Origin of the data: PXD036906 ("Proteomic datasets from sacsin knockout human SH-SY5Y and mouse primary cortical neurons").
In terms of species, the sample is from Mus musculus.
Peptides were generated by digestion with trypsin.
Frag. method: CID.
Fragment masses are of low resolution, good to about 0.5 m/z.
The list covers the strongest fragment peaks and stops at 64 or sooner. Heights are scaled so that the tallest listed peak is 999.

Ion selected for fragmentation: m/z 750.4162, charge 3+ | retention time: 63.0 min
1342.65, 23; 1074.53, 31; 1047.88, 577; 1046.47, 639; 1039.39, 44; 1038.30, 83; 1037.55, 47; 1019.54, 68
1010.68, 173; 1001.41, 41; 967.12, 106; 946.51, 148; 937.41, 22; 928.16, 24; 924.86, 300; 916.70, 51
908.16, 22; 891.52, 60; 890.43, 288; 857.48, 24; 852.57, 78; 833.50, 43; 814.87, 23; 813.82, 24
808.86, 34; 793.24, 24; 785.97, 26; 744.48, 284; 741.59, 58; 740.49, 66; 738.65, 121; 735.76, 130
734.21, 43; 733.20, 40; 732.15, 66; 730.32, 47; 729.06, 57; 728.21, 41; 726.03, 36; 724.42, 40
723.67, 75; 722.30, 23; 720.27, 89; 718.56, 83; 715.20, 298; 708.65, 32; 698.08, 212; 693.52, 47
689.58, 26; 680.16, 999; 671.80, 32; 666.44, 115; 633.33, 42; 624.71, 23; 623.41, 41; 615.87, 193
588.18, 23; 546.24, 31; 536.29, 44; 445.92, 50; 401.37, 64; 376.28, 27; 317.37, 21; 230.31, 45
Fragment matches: y1 at 376.28, y2 at 536.29, y3 at 623.41, y6 at 890.43, y7 at 1019.54, y12(2+) at 808.86, y13(2+) at 852.57, y14(2+) at 916.70, y15(2+) at 967.12, b3 at 546.24, b4 at 633.33, b6 at 833.50, b7 at 946.51, b8 at 1074.53, b9(2+) at 615.87, b11(2+) at 729.06, b13(2+) at 813.82, b14(2+) at 857.48, b15(2+) at 937.41, y7-H2O at 1001.41, y4 or b10(2+) at 680.16, b11-H2O(2+) or b11-NH3(2+) at 720.27, precursor-H2O(3+) at 744.48, y6 M+1 at 891.52
Interpretation: (tmt)-STQSLSLQREPLGSC(cam)K(tmt) (confidence 0.99)
Chemical formula: C89[13C]8H167N25[15N]2O31S
Theoretical neutral mass: 2248.2251 Da
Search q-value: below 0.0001
Neutral mass: 2248.227 Da